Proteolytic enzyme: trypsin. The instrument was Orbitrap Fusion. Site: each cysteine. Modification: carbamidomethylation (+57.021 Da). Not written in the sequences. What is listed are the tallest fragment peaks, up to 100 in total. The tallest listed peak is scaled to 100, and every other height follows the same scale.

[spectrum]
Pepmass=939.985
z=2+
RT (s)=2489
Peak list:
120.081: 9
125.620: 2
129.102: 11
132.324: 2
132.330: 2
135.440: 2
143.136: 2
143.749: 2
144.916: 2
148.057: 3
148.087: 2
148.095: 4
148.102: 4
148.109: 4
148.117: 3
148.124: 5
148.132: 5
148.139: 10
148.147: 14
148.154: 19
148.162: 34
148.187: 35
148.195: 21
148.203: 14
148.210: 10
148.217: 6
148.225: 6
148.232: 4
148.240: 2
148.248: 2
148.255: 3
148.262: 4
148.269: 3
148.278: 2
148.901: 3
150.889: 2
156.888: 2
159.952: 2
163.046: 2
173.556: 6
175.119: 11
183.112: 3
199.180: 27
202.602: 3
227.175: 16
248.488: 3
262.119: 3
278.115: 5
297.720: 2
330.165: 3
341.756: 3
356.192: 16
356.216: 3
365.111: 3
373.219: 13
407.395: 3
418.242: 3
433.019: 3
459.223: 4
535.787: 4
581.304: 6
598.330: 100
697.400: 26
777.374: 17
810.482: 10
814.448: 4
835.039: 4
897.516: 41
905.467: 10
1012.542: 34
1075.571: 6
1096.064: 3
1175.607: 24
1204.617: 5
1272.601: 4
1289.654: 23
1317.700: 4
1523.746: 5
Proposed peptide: LLESFNYDSIVPQPTR (confidence 0.99)
Modified residues: none
Calculated monoisotopic mass: 1877.9523 Da
Residues the ladder does not order: S4-F5, P12-Q13, P14-T15
Fragment annotation:
mz,ion
120.081,immonium F
175.119,y1
199.180,a2
227.175,b2
262.119,int FN
278.115,int NY
330.165,int LES
356.192,y3-NH3
356.216,b3
373.219,y3
581.304,y5-NH3
598.330,y5
697.400,y6
810.482,y7
897.516,y8
1012.542,y9
1175.607,y10
1289.654,y11
1523.746,y13